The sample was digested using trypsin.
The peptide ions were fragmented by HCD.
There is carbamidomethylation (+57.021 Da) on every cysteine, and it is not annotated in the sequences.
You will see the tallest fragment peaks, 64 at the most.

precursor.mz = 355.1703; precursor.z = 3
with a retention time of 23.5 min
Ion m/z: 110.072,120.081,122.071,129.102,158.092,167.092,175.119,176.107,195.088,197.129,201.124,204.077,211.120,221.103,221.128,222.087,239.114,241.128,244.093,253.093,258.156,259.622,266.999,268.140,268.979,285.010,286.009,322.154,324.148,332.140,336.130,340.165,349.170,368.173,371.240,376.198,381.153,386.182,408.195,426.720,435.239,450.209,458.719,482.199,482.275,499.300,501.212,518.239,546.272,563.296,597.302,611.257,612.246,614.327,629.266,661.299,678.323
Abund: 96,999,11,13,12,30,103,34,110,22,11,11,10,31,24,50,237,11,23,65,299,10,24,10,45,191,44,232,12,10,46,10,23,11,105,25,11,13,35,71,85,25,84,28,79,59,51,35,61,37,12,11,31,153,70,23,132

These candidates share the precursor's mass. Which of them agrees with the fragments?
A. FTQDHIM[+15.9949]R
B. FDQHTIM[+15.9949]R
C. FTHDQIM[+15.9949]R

C - FTHDQIM[+15.9949]R. Series b and y, matched ions: 6 for A, 5 for B and 10 for C.

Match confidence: firm, 99%
Marked peaks: 110.072 immonium H; 120.081 immonium F; 158.092 y1-NH3; 175.119 y1; 211.120 internal TH-CO; 221.103 internal TH-H2O; 221.128 a2; 239.114 internal TH; 244.093 internal DQ; 253.093 internal HD; 258.156 y2-CH4SO; 322.154 y2; 349.170 p-H2O+++; 368.173 b3-H2O; 371.240 y3-CH4SO; 376.198 y6-CH4SO++; 381.153 internal HDQ; 386.182 b3; 408.195 y6++; 426.720 y7-CH4SO++; 435.239 y3; 450.209 y7-NH3++; 458.719 y7++; 482.199 internal THDQ; 499.300 y4-CH4SO; 501.212 b4; 546.272 y4-NH3; 563.296 y4; 611.257 b5-H2O; 612.246 b5-NH3; 614.327 y5-CH4SO; 629.266 b5; 661.299 y5-NH3; 678.323 y5